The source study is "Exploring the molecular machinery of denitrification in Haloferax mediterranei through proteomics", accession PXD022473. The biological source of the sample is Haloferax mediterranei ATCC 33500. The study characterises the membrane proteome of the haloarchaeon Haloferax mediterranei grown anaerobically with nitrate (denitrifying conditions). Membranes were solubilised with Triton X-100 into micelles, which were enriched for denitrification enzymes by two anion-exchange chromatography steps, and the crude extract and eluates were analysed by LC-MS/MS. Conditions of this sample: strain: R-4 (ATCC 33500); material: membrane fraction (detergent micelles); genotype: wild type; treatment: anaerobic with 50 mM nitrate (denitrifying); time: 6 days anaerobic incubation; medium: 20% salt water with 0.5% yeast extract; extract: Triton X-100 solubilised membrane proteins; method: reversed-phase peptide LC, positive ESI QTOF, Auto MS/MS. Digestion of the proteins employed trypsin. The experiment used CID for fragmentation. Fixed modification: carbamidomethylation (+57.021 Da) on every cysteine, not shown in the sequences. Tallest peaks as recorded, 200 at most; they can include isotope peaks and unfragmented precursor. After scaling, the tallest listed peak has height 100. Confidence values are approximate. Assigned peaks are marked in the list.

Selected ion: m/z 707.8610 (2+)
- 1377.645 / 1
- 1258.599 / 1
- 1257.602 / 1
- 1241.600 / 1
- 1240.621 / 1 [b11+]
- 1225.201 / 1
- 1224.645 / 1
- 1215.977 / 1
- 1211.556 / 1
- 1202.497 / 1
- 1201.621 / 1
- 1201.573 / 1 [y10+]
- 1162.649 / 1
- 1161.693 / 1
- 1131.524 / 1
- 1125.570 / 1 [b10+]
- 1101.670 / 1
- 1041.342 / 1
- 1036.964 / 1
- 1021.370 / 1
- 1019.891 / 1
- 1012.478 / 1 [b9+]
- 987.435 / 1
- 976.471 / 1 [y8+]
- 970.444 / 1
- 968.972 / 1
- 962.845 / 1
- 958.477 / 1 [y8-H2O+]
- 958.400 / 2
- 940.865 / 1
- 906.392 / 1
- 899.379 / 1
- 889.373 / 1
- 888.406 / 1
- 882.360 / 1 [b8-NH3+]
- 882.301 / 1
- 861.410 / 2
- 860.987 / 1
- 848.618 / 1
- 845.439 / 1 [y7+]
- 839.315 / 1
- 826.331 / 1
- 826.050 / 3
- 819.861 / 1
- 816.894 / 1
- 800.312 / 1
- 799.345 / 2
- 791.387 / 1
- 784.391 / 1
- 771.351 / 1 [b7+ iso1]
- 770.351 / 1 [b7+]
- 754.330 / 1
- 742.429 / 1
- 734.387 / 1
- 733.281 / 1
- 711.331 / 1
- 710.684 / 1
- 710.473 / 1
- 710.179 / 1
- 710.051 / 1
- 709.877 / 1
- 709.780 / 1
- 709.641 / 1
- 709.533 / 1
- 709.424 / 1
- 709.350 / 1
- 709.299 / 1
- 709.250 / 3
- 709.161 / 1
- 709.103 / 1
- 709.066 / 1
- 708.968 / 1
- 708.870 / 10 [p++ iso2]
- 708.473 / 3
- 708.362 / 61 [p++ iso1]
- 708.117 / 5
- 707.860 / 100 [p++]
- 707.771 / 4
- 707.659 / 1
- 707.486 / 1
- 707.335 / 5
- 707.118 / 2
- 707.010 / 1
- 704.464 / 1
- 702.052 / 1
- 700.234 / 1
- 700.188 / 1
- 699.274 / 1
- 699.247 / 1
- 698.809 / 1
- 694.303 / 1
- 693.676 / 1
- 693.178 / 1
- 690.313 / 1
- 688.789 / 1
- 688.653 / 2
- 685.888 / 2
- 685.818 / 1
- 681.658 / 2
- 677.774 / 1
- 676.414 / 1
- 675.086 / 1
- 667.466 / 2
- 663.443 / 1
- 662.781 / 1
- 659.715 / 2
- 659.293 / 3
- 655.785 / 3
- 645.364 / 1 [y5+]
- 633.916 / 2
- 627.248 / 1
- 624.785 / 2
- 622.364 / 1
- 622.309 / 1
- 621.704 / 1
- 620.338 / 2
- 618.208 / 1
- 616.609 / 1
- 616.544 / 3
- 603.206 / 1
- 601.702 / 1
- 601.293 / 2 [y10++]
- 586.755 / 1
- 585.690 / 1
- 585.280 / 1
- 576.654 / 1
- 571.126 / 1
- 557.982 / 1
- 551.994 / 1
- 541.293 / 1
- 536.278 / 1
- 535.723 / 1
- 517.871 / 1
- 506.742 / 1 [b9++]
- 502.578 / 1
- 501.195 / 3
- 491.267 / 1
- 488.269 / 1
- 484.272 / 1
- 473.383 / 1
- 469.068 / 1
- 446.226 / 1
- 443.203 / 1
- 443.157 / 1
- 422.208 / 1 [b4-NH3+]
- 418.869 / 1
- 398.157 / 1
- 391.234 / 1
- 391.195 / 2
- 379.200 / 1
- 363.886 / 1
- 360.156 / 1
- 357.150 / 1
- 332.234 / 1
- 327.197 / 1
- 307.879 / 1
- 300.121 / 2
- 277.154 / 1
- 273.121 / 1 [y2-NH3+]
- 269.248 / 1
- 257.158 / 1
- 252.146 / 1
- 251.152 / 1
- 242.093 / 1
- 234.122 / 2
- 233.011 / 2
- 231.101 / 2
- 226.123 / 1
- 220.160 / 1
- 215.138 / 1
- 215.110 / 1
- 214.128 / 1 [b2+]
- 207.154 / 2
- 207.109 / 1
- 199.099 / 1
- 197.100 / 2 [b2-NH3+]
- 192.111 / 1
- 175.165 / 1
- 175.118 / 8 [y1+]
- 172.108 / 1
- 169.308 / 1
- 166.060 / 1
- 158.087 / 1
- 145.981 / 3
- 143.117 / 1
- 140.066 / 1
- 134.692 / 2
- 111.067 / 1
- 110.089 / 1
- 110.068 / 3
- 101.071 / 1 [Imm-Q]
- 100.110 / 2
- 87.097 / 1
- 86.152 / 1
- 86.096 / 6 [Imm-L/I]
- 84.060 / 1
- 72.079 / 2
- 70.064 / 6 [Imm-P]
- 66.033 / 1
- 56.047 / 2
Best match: GRPQMAEEILDR (0.90)
Modified residues: none; Formula: C58H99N19O20S; Monoisotopic mass: 1413.7034 Da; Error: +2.8 ppm; Share of listed intensity explained: 54%; Protein's organism: Haloferax mediterranei; Precursor neutral mass: 1413.707 Da; Stretches of unproven order: G1-R2, P3-Q4, A6-E7, E8-I9